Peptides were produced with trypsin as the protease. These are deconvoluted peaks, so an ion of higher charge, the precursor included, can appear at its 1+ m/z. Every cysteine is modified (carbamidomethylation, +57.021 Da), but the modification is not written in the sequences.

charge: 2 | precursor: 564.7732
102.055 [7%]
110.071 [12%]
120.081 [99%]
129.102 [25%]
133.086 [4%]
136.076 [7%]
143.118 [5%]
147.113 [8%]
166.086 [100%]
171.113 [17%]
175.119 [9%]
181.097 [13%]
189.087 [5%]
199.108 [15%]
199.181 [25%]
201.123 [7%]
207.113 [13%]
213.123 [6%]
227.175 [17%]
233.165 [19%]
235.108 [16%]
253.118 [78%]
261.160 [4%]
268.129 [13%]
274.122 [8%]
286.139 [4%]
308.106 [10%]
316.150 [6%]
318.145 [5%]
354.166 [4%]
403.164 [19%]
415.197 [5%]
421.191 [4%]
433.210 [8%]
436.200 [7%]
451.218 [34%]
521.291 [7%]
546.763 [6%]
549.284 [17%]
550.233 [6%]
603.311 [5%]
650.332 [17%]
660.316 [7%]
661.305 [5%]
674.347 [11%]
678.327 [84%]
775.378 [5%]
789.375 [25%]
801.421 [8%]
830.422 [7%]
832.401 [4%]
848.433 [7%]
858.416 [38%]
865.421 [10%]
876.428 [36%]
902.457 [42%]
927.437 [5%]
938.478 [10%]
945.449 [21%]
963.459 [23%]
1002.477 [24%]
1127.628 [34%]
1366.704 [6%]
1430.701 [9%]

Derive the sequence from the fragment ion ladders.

The precursor appears at m/z 564.7732 with charge 2+; its neutral mass is 1127.532 Da.

y series, C-terminal end first, starting from the mass of water plus a proton (19.018):
y1 166.086: +147.068 = F
y2 253.118: +87.032 = S
y3 354.166: +101.048 = T
y4 451.218: +97.052 = P
The last y ion falls 677.32 short of MH+, which corresponds to a stretch of undetermined residues

The b series goes from the N-terminus, and its starting value is a proton (1.007):
b? 436.200: +435.193 = a stretch of undetermined residues
b? 549.284: +113.084 = L/I
b? 678.327: +129.043 = E
b? 775.378: +97.051 = P
b? 876.428: +101.050 = T
b? 963.459: +87.031 = S
Whole peptide (MH+, less water) minus the last b ion: 147.07 = F

Putting the steps together: <gap 435.193>LEPTSF. This is not a full sequence. L stands for leucine or isoleucine, which have the same mass.

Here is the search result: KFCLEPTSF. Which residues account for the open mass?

KFC[+57.0215] accounts for the 435.193 gap (calc. 435.194).
Its calculated mass is 1127.532 Da, and the precursor gives 1127.532.

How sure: secure, 99%
Fragment matches:
- y1, 166.086
- imm F, 120.081
- b5, 678.327
- y2, 253.118
- b7-H2O, 858.416
- b7, 876.428
- y4, 451.218
- b8, 963.459
- b8-H2O, 945.449
- internal CLE, 403.164
- b4, 549.284
- internal PT-CO, 171.113
- a5, 650.332
- y2-H2O, 235.108
- internal PT, 199.108
- internal PTS-H2O, 268.129
- internal PT-H2O, 181.097
- internal FC, 308.106
- internal CL, 274.122
- y4-H2O, 433.210
- imm E, 102.055
- a4, 521.291
- b5-H2O, 660.316
- a7, 848.433
- b3, 436.200
- internal FCLE, 550.233
- internal TS, 189.087
- b5-NH3, 661.305
- b6, 775.378
- internal PTS, 286.139
- y3, 354.166
- internal FCL, 421.191